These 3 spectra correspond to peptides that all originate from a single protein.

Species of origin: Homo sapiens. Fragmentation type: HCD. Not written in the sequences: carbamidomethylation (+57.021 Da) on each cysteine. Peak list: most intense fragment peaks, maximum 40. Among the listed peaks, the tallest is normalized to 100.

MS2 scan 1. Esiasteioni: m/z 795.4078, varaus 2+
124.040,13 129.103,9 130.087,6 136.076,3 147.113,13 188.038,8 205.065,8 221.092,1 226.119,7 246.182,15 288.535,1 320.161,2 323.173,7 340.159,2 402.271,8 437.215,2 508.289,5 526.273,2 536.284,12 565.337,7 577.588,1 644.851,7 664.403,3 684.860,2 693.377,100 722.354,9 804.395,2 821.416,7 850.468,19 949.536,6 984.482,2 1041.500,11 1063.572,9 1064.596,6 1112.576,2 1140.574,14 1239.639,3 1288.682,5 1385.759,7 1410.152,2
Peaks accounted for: 147.113 y1 +K | 246.182 y2 +V | 402.271 y4 +GV | 565.337 y5 +Y | 664.403 y6 +V | 850.468 y8 +GE | 949.536 y9 +V | 1063.572 y10 +N | 1288.682 y12 +PQ | 644.851 y12^2+ | 1385.759 y13 +P | 693.377 y13^2+ | 205.065 b2 +GM[Oxidation] | 129.103 y1-H2O | 130.087 y1-NH3 | 684.860 y13-NH3^2+ | 221.092 int. YG | 226.119 int. PQ | 320.161 int. VYG | 323.173 int. PPQ | 437.215 int. PPQN | 536.284 int. PPQNV | 136.076 Y immonium
Top candidate: GM[Oxidation]PPQNVGEVYGVVK (very high)

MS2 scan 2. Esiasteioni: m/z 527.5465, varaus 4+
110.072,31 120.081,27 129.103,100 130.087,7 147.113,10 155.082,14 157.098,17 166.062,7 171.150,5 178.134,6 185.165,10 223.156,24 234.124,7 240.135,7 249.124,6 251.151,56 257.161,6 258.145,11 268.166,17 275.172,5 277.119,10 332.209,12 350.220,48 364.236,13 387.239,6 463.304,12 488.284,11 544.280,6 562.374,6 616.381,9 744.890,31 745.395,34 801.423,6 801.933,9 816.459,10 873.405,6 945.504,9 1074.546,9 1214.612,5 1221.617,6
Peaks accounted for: 147.113 y1 +K | 275.172 y2 +Q | 488.284 y4 +NV | 616.381 y5 +K | 816.459 y7 +AE | 945.504 y8 +E | 1074.546 y9 +E | 1221.617 y10 +F | 744.890 y13^2+ +PGL | 157.098 b2 +GV | 387.239 b8^2+ | 130.087 y1-NH3 | 257.161 y2-H2O | 258.145 y2-NH3 | 801.933 b15-NH3^2+ | 129.103 a2 | 155.082 int. PG | 223.156 int. IH-CO | 249.124 int. FE-CO | 251.151 int. IH | 268.166 int. LPG | 277.119 int. FE | 350.220 int. VIH | 364.236 int. IHL | 463.304 int. VIHL | 544.280 int. PGLFE | 110.072 H immonium | 120.081 F immonium | 745.395 y13^2+ isotope
Top candidate: GVVIHLPGLFEEAEKNVQK (very high)

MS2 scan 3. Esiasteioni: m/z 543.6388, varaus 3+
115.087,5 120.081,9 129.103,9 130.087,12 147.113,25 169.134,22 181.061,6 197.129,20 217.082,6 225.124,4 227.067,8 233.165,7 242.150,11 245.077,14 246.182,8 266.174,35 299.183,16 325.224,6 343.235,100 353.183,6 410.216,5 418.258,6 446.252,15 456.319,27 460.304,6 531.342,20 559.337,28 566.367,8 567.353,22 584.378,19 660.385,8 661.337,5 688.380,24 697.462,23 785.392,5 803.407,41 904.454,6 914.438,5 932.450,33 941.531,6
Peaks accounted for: 147.113 y1 +K | 246.182 y2 +V | 343.235 y3 +P | 456.319 y4 +I | 584.378 y5 +Q | 697.462 y6 +L | 941.531 y8 +DE | 299.183 b2 +[Carbamyl]-VR | 446.252 b3 +F | 559.337 b4 +I | 688.380 b5 +E | 803.407 b6 +D | 932.450 b7 +E | 129.103 y1-H2O | 130.087 y1-NH3 | 325.224 y3-H2O | 567.353 y5-NH3 | 785.392 b6-H2O | 914.438 b7-H2O | 115.087 a1 | 418.258 a3 | 531.342 a4 | 660.385 a5 | 904.454 a7 | 169.134 int. PV-CO | 197.129 int. PV | 217.082 int. ED-CO | 227.067 int. ED-H2O | 242.150 int. LQ | 245.077 int. ED | 120.081 F immonium
Top candidate: [Carbamyl]-VRFIEDELQIPVK (very high)

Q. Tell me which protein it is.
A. Adenylosuccinate synthetase isozyme 2 (ADSS2, P30520).

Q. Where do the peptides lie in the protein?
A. GVVIHLPGLFEEAEKNVQK (98-116), GMPPQNVGEVYGVVK (284-298), VRFIEDELQIPVK (429-441).

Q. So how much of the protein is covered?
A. The covered part amounts to 47 of 456 residues (10%).